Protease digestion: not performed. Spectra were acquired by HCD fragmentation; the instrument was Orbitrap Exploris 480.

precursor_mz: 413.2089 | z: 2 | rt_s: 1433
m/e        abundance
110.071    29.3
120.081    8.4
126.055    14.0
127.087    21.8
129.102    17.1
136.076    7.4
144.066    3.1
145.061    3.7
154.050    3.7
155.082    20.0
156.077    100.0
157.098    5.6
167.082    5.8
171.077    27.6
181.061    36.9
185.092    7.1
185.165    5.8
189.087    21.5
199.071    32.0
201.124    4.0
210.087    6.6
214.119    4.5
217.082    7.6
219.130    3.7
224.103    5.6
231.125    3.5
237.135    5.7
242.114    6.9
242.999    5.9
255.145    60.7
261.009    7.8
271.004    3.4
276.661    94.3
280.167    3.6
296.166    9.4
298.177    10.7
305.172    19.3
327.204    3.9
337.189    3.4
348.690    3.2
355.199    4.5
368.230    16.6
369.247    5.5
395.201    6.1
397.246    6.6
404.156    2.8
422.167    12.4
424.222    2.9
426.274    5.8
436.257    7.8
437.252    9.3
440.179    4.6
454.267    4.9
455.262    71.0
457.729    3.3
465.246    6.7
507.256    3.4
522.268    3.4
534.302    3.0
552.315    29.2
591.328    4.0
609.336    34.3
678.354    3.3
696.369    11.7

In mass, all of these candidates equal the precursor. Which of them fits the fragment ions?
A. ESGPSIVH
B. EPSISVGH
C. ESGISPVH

(A)
Number of matched b and y ions: 11 for A, 3 for B and 9 for C.

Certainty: 99%
Fragment ions: 110.07: immonium H; 127.09: int(GP-CO); 145.06: int(SG); 155.08: int(GP); 156.08: y1; 157.10: int(PS-CO); 167.08: int(PS-H2O); 185.09: int(PS); 189.09: a2; 199.07: b2-H2O; 201.12: int(SI); 217.08: b2; 219.13: y4-H2O^2; 224.10: int(SGP-H2O); 237.14: y2-H2O; 242.11: int(SGP); 255.15: y2; 276.66: y5^2; 280.17: int(PSI-H2O); 296.17: y6-H2O^2; 298.18: int(PSI); 305.17: y6^2; 348.69: y7^2; 355.20: int(GPSI); 368.23: y3; 397.25: int(PSIV); 437.25: y4-H2O; 440.18: b5-H2O; 455.26: y4; 534.30: y5-H2O; 552.32: y5; 591.33: y6-H2O; 609.34: y6; 678.35: y7-H2O; 696.37: y7